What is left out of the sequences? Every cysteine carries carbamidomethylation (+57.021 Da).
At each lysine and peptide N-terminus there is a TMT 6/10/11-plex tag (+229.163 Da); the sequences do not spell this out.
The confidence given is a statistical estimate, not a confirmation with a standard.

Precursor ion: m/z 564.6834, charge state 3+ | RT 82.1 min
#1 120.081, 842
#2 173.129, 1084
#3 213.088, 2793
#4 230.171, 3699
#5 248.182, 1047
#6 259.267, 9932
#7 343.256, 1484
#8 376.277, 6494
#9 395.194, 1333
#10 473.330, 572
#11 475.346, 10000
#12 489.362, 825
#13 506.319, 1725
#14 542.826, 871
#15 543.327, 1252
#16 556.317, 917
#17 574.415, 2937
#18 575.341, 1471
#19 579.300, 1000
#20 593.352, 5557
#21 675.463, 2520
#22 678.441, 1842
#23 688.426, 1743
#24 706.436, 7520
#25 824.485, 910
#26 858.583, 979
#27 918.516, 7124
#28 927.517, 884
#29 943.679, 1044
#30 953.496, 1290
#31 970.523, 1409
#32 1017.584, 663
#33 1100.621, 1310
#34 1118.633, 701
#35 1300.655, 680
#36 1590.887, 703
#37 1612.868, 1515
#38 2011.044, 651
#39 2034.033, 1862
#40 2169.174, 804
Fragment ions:
ion	m/z
y(1) +K	376.277
y(2) +V	475.346
y(3) +V	574.415
y(4) +T	675.463
b(1) +L	343.256
b(2) +Y	506.319
b(3) +S	593.352
b(4) +L	706.436
b(6) +PN[+0.9840]	918.516
b(7) +V	1017.584
b(8) +T	1118.633
b(3)-H2O	575.341
b(4)-H2O	688.426
b(8)-H2O	1100.621
a(4)	678.441
internal PN[+0.9840]	213.088
tag ion	230.171
Proposed peptides: {"LYSLPN[+0.9840]VTVVK": "confident"}
Modified residues: deamidation on N6
Elemental formula: C74[13C]8H136N14[15N]2O21
Error: +0.5 ppm
Bonds covered: 9 of 10
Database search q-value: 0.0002
Protein: NADH dehydrogenase (ahpF, P42974)
Protein positions: 392-402

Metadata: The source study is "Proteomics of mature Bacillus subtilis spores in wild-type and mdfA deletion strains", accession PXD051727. The sample was obtained from Bacillus subtilis PY79. Recorded for this sample: strain: PY79; material: mature spores; extract: high pH reversed-phase peptide fraction; fraction: 6. Enzyme used for proteolysis: trypsin. Spectrometer: Orbitrap Fusion.